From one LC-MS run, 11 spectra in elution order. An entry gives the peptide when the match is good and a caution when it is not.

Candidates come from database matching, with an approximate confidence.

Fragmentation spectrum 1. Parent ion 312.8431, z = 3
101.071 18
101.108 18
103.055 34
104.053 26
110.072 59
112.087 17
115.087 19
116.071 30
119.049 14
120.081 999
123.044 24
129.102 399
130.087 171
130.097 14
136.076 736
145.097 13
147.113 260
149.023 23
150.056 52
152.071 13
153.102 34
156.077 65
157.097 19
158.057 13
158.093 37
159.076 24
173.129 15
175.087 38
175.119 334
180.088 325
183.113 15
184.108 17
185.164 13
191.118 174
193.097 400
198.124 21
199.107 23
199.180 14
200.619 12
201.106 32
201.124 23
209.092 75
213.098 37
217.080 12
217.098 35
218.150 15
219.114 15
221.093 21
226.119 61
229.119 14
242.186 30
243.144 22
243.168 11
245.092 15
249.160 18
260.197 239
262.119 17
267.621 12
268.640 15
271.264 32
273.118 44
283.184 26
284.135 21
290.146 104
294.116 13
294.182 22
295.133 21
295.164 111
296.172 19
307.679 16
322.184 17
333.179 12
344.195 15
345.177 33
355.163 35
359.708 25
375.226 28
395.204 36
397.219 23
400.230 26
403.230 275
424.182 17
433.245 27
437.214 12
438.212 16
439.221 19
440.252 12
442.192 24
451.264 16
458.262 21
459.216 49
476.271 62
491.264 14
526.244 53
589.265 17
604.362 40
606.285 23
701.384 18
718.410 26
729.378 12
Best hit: AFNKTDLK (confidence 0.99)
Explained intensity: 40% | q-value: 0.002 | Observed mass: 935.507 Da
Annotation: 101.108 imm. K | 120.081 imm. F | 129.102 y1-H2O+ | 130.087 y1-NH3+ | 147.113 y1+ | 191.118 a2+ | 201.106 b2-H2O+ | 219.114 b2+ | 242.186 y2-H2O+ | 243.168 y2-NH3+ | 260.197 y2+ | 344.195 internal NKT | 345.177 internal KTD | 359.708 y6++ | 375.226 y3+ | 433.245 y7++ | 458.262 y4-H2O+ | 476.271 y4+ | 491.264 internal FNKT | 604.362 y5+ | 701.384 y6-NH3+ | 718.410 y6+

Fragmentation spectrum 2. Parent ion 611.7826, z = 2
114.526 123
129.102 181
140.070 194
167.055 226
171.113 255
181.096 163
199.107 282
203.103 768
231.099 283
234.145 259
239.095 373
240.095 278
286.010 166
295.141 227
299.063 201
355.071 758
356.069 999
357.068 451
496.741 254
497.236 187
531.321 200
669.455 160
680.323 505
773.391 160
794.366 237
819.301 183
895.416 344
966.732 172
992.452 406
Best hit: TEPTNPYGESK (confidence 0.95)
Explained intensity: 36% | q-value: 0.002 | Observed mass: 1221.551 Da
Annotation: 129.102 y1-H2O+ | 203.103 a2+ | 231.099 b2+ | 234.145 y2+ | 496.741 y9++ | 680.323 y6+ | 794.366 y7+ | 895.416 y8+ | 992.452 y9+

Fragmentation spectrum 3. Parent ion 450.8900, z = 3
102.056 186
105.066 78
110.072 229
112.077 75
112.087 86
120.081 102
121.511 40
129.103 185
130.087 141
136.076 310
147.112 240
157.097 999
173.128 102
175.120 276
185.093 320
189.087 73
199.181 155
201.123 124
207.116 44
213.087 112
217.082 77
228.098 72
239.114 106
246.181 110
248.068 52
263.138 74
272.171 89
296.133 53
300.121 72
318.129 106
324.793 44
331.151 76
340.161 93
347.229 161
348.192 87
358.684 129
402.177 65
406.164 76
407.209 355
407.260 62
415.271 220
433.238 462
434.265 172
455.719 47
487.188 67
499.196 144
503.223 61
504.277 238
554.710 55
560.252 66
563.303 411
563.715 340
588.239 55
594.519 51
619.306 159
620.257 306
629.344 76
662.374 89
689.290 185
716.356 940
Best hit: TTHYGEVSETVK (confidence 0.99)
Explained intensity: 30% | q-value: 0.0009 | Observed mass: 1349.648 Da
Annotation: 102.056 imm. E | 110.072 imm. H | 129.103 y1-H2O+ | 130.087 y1-NH3+ | 136.076 imm. Y | 147.112 y1+ | 185.093 b2-H2O+ | 246.181 y2+ | 300.121 internal SET-H2O | 318.129 internal SET | 340.161 b3+ | 347.229 y3+ | 402.177 internal THY | 503.223 b4+ | 560.252 b5+ | 563.303 y5+ | 662.374 y6+ | 689.290 b6+

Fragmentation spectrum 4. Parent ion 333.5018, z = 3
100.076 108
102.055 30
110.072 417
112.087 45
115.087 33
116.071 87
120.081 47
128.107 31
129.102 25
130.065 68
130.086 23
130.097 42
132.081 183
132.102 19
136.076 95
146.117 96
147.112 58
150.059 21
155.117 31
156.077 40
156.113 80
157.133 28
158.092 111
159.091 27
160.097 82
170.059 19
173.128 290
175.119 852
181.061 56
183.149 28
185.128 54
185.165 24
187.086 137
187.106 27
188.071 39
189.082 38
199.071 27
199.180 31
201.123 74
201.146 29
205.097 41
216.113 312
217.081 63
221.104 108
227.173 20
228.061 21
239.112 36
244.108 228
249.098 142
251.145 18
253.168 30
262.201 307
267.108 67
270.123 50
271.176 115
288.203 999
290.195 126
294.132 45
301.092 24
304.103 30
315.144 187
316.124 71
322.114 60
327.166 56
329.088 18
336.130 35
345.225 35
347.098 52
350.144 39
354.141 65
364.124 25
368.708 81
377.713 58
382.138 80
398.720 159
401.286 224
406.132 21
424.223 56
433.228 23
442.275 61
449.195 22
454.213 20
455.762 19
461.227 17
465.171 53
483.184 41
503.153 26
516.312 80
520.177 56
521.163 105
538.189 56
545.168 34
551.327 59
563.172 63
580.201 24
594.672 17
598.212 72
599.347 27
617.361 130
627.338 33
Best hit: DEHTDLLR (confidence 0.99)
Explained intensity: 47% | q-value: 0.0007 | Observed mass: 997.484 Da
Annotation: 102.055 imm. E | 110.072 imm. H | 112.087 imm. R-NH3 | 158.092 y1-NH3+ | 175.119 y1+ | 199.180 internal LL-CO | 201.146 y3++ | 217.081 a2+ | 221.104 internal HT-H2O | 227.173 internal LL | 239.112 internal HT | 249.098 internal EH-H2O | 267.108 internal EH | 271.176 y2-NH3+ | 288.203 y2+ | 354.141 a3+ | 364.124 b3-H2O+ | 368.708 y6-H2O++ | 377.713 y6++ | 382.138 b3+ | 401.286 y3+ | 433.228 y7-H2O++ | 465.171 b4-H2O+ | 483.184 b4+ | 516.312 y4+ | 580.201 b5-H2O+ | 598.212 b5+ | 599.347 y5-H2O+ | 617.361 y5+

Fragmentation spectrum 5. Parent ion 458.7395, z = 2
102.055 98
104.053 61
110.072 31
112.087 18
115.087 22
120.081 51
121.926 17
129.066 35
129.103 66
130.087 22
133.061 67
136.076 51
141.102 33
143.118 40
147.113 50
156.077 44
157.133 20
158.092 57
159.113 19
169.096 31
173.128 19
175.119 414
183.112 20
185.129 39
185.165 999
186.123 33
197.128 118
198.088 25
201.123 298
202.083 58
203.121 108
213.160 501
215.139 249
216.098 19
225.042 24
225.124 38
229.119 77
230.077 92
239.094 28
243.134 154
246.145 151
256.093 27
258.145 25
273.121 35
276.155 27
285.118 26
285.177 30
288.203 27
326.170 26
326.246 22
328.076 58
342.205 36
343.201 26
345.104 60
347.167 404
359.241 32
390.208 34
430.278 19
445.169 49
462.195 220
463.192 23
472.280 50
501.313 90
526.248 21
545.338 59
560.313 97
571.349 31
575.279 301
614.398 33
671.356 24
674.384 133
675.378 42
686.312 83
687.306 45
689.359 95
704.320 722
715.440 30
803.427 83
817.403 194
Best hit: VLEIDGDR (confidence 0.99)
Explained intensity: 65% | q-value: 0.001 | Observed mass: 915.464 Da
Annotation: 102.055 imm. E | 112.087 imm. R-NH3 | 158.092 y1-NH3+ | 175.119 y1+ | 185.165 a2+ | 201.123 internal ID-CO | 213.160 b2+ | 215.139 internal LE-CO | 225.124 internal LE-H2O | 229.119 internal ID | 243.134 internal LE | 273.121 y2-NH3+ | 342.205 b3+ | 347.167 y3+ | 445.169 y4-NH3+ | 462.195 y4+ | 575.279 y5+ | 686.312 y6-H2O+ | 704.320 y6+ | 817.403 y7+

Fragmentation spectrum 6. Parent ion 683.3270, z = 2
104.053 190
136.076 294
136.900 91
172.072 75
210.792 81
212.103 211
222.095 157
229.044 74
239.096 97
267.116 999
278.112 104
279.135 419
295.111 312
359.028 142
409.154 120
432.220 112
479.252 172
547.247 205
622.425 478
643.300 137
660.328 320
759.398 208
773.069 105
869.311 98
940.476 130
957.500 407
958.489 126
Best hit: MYNPTVIDNNGK (confidence 0.99)
Explained intensity: 68% | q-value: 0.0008 | Observed mass: 1364.639 Da
Annotation: 104.053 imm. M | 136.076 imm. Y | 172.072 internal NG | 212.103 internal NP | 267.116 a2+ | 278.112 internal YN | 295.111 b2+ | 409.154 b3+ | 432.220 y4+ | 479.252 y9++ | 547.247 y5+ | 643.300 y6-NH3+ | 660.328 y6+ | 759.398 y7+ | 940.476 y9-NH3+ | 957.500 y9+

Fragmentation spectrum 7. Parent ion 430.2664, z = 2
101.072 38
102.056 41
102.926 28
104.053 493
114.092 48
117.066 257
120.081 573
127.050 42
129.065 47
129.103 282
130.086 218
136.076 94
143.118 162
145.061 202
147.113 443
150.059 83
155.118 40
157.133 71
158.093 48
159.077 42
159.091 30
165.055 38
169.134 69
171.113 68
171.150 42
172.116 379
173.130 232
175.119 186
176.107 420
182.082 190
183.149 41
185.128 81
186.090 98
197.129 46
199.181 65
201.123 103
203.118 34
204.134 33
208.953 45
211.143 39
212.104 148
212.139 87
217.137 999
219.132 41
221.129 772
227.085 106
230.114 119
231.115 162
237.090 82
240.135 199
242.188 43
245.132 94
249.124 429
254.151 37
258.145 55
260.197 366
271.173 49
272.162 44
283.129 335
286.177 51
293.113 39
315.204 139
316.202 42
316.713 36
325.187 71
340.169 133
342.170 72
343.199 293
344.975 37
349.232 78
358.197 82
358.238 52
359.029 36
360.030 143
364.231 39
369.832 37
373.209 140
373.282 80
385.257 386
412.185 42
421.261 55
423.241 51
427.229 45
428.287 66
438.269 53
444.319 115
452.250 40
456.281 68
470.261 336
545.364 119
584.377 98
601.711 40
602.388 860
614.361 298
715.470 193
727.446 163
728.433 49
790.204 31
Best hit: GSLGTAIIK (confidence 0.99)
Explained intensity: 31% | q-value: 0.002 | Observed mass: 858.518 Da
Annotation: 117.066 a2+ | 127.050 b2-H2O+ | 129.103 y1-H2O+ | 130.086 y1-NH3+ | 145.061 b2+ | 147.113 y1+ | 212.104 internal GTA-H2O | 230.114 internal GTA | 240.135 b3-H2O+ | 242.188 y2-H2O+ | 254.151 internal LGT-H2O | 258.145 b3+ | 260.197 y2+ | 272.162 internal LGT | 286.177 internal TAI | 343.199 internal LGTA | 349.232 y7-H2O++ | 358.238 y7++ | 373.282 y3+ | 421.261 p-H2O++ | 444.319 y4+ | 545.364 y5+ | 584.377 y6-H2O+ | 602.388 y6+ | 715.470 y7+

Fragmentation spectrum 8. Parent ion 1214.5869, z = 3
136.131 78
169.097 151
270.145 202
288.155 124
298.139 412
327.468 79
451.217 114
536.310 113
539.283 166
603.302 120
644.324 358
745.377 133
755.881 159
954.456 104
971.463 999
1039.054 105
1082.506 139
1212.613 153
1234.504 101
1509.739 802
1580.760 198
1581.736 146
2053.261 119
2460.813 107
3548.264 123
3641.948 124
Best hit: STVYLGTAEAAAEQQVEQNAAPAEIQPETPEEAAK (confidence 0.60)
Observed mass: 3640.739 Da
Annotation: 169.097 internal AP | 270.145 b3-H2O+ | 288.155 b3+ | 298.139 internal PAE | 451.217 b4+ | 539.283 internal PAEIQ | 644.324 y6+ | 745.377 y7+ | 971.463 y9+ | 1082.506 y10-NH3+ | 1212.613 y11+ | 1509.739 y14+ | 1580.760 y15+

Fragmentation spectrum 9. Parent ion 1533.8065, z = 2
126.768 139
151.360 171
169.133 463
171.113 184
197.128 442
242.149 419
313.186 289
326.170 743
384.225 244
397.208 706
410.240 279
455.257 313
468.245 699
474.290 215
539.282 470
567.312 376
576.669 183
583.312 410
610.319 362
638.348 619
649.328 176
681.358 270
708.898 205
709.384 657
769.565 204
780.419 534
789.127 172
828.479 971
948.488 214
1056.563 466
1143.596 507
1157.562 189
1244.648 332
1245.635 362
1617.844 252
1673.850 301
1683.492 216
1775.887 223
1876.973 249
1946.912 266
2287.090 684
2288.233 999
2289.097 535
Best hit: VAAAPVEAAPAATATTGGTTITSPMPGSILDVK (confidence 0.90)
Explained intensity: 47% | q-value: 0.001 | Observed mass: 3065.598 Da
Annotation: 171.113 b2+ | 242.149 b3+ | 313.186 b4+ | 326.170 internal PVE | 397.208 internal APVE | 410.240 b5+ | 468.245 internal PVEAA | 474.290 y4+ | 638.348 b7+ | 709.384 b8+ | 780.419 b9+ | 828.479 y8+ | 1056.563 y10+ | 1143.596 y11+ | 1244.648 y12+ | 1673.850 y17+

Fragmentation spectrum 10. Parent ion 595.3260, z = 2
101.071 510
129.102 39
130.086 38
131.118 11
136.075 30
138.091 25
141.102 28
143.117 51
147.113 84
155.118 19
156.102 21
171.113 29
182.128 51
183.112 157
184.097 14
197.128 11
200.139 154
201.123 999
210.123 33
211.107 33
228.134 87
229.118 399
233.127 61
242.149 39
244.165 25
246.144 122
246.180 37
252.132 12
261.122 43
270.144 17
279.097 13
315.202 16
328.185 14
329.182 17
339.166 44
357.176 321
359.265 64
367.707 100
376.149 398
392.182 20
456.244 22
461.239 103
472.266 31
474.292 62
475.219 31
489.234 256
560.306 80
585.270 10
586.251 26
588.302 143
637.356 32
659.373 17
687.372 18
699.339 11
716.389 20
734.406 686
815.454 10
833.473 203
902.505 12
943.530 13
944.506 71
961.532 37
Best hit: DLQVPYDLVK (confidence 0.99)
Explained intensity: 85% | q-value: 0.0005 | Observed mass: 1188.637 Da
Annotation: 101.071 imm. Q | 129.102 y1-H2O+ | 130.086 y1-NH3+ | 136.075 imm. Y | 147.113 y1+ | 197.128 internal VP | 200.139 internal QV-CO | 201.123 a2+ | 211.107 b2-H2O+ | 228.134 internal QV | 229.118 b2+ | 233.127 internal PY-CO | 242.149 internal LQ | 246.180 y2+ | 261.122 internal PY | 279.097 internal YD | 328.185 internal DLV | 329.182 a3+ | 339.166 b3-H2O+ | 357.176 b3+ | 359.265 y3+ | 367.707 y6++ | 376.149 internal PYD | 392.182 internal YDL | 456.244 b4+ | 472.266 y8-H2O++ | 474.292 y4+ | 475.219 internal VPYD | 489.234 internal PYDL | 588.302 internal PYDLV | 637.356 y5+ | 699.339 b6-NH3+ | 716.389 y6-H2O+ | 734.406 y6+ | 833.473 y7+ | 943.530 y8-H2O+ | 944.506 y8-NH3+ | 961.532 y8+

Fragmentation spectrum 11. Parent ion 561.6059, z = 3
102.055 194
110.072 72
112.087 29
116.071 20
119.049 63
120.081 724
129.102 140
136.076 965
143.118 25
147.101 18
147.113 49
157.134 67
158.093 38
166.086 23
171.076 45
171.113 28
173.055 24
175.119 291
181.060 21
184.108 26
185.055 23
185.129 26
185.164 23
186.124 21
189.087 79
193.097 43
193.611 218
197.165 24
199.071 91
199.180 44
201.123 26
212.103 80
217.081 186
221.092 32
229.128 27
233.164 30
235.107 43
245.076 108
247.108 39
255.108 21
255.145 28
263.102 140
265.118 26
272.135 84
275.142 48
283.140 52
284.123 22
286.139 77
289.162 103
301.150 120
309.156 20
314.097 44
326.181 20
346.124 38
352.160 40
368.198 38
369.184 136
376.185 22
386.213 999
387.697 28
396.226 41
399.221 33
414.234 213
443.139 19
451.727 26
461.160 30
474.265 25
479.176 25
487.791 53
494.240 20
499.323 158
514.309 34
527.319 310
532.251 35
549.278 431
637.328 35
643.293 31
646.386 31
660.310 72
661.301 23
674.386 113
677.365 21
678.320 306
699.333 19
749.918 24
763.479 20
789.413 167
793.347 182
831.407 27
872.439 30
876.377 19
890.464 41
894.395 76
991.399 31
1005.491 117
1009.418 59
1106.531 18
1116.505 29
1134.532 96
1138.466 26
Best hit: KGDIIFDTDEYPNR (confidence 0.99)
Explained intensity: 81% | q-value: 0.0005 | Observed mass: 1681.796 Da
Annotation: 102.055 imm. E | 112.087 imm. R-NH3 | 120.081 imm. F | 136.076 imm. Y | 158.093 y1-NH3+ | 173.055 internal GD | 175.119 y1+ | 184.108 internal PN-CO | 186.124 b2+ | 189.087 internal DT-CO | 193.611 y3++ | 199.071 internal DT-H2O | 212.103 internal PN | 217.081 internal DT | 235.107 internal FD-CO | 245.076 internal DE | 263.102 internal FD | 272.135 y2-NH3+ | 275.142 y4++ | 283.140 b3-H2O+ | 284.123 b3-NH3+ | 286.139 internal GDI | 289.162 y2+ | 301.150 b3+ | 346.124 internal TDE | 369.184 y3-NH3+ | 376.185 internal IFD | 386.213 y3+ | 396.226 b4-H2O+ | 399.221 internal GDII | 414.234 b4+ | 479.176 internal FDTD | 494.240 b9-H2O++ | 499.323 a5+ | 527.319 b5+ | 532.251 y4-NH3+ | 549.278 y4+ | 660.310 y5-H2O+ | 674.386 b6+ | 678.320 y5+ | 789.413 b7+ | 793.347 y6+ | 876.377 y7-H2O+ | 890.464 b8+ | 894.395 y7+ | 1005.491 b9+ | 1009.418 y8+ | 1106.531 a10+ | 1134.532 b10+

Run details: The enzyme used for digestion was trypsin. Instrument: Q Exactive HF (fragmentation by HCD).